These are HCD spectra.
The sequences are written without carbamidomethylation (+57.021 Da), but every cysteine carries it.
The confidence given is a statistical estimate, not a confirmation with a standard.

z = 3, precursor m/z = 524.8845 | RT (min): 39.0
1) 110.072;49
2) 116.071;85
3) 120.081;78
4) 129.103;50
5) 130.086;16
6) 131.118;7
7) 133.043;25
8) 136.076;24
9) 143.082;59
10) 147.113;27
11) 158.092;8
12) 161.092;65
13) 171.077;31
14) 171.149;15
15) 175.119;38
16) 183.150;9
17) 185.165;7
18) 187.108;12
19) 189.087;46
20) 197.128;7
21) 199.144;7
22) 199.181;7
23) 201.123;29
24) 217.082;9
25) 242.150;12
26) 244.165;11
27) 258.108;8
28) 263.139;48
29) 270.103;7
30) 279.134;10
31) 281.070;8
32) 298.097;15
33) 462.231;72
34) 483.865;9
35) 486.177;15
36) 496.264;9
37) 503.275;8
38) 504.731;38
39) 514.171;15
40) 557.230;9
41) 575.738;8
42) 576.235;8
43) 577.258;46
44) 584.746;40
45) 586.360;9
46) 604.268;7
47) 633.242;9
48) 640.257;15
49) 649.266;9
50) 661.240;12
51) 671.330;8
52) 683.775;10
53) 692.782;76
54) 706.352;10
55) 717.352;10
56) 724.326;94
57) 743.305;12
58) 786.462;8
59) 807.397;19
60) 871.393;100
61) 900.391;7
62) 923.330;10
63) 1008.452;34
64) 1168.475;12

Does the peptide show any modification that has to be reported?
Yes, list deamidation on N9.

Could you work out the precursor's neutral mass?
First m/z − 1.00728, then × 3: 1571.632 Da.

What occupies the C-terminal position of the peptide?
It is arginine (R).

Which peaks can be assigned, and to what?
175.119 y1
462.231 y4
577.258 y5
724.326 y6
871.393 y7
1008.452 y8
504.731 y8++
1168.475 y9
584.746 y9++
649.266 y10++
692.782 y11++
743.305 y12++
189.087 b2
158.092 y1-NH3
575.738 y9-H2O++
576.235 y9-NH3++
640.257 y10-H2O++
683.775 y11-H2O++
171.077 b2-H2O
258.108 b3-H2O
161.092 a2
217.082 internal SE
270.103 internal CH-CO
298.097 internal CH
514.171 internal SECH
110.072 imm H
120.081 imm F
133.043 imm C(cam)

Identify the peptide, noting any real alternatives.
STSECHFFN[+0.9840]GTER - high, 99%

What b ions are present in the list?
b2.

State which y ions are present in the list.
y1, y4, y5, y6, y7, y8, y9, y10, y11 and y12.

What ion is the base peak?
m/z 871.393 = y7; the last 7 residues (FFNGTER), charge 1+.

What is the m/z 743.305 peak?
The signal at m/z 743.305 corresponds to y12++, namely the last 12 residues (TSECHFFNGTER), charge 2+.